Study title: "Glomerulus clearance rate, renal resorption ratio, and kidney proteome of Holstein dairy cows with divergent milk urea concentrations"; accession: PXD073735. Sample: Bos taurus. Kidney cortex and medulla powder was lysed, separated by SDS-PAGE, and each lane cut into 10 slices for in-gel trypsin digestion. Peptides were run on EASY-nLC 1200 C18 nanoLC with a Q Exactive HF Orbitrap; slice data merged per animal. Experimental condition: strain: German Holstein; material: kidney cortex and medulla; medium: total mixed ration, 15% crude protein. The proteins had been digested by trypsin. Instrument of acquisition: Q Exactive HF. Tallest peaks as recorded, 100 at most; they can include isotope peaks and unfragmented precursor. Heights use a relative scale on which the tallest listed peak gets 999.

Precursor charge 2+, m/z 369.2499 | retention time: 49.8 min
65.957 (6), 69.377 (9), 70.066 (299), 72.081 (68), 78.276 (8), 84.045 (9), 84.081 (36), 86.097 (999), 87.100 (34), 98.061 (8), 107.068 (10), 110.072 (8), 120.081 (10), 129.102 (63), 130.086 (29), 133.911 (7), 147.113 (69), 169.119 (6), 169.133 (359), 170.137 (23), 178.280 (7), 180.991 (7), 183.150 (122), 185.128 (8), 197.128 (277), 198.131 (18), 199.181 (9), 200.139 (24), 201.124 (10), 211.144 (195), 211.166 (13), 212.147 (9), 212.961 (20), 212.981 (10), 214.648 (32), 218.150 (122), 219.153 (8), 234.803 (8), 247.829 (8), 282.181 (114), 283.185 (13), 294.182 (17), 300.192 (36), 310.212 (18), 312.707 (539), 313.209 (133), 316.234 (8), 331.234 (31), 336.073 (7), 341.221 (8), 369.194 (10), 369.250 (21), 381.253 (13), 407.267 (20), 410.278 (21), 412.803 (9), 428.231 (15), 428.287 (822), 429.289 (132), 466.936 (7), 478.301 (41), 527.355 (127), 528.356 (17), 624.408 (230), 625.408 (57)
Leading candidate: LPVPLAK
Probability correct: 0.99
Other contenders: none close
Calculated monoisotopic mass: 736.4847 Da | Explained intensity: 95% | Bond coverage: 6 of 6 | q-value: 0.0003 | Taxon: Bos taurus | Residues the ladder does not order: none
Fragment ions:
86.10 imm(L/I)
428.29 y4
312.71 y6++
169.13 internal-PV-CO
70.07 imm(P)
197.13 internal-PV
624.41 y6
211.14 b2
313.21 y6++ iso1
429.29 y4 iso1
527.36 y5
183.15 a2
218.15 y2
282.18 internal-PLA
147.11 y1
72.08 imm(V)
129.10 y1-H2O
625.41 y6 iso1
478.30 internal-PVPLA
84.08 imm(K-NH3)
87.10 imm(L/I) iso1
214.65 y4++
331.23 y3
130.09 y1-NH3
200.14 y2-H2O
170.14 internal-PV-CO iso1
410.28 y4-H2O
369.25 prec++
407.27 b4
310.21 b3
198.13 internal-PV iso1
528.36 y5 iso1
294.18 internal-PVP
283.19 internal-PLA iso1
381.25 internal-VPLA
201.12 y2-NH3
212.15 b2 iso1
219.15 y2 iso1
185.13 internal-LA